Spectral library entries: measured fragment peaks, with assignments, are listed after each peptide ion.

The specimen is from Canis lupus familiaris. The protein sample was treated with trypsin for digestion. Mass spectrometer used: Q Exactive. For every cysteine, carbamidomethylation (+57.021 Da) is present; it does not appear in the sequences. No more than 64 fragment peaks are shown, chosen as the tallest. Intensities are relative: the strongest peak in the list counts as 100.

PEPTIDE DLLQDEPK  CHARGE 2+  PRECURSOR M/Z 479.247
120.0805 12
129.1020 14 y1-H2O
141.1010 7
201.1232 100 a2
220.6590 7
229.1180 30 b2
244.1647 40 y2
488.2413 8 y4
598.2807 9 y5-H2O
599.2668 10 y5-NH3
616.2986 26 y5
729.3788 35 y6
745.4156 9
Assignment confidence: 99%

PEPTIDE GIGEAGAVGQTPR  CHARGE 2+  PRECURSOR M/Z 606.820
136.0755 23
143.1182 54 a2
149.0443 29
167.0546 28
171.1120 13 b2
187.0708 38 internal GE
200.1395 55 a3
221.0836 48
225.0430 86
228.1343 50 b3
239.0945 100
272.1727 8 y2
295.1010 10
299.0612 43
329.1836 16 y6++
558.2975 72 y5
657.3696 39 y6
728.4081 17 y7
785.4290 65 y8
856.4648 76 y9
1042.5303 21 y11
Assignment confidence: 99%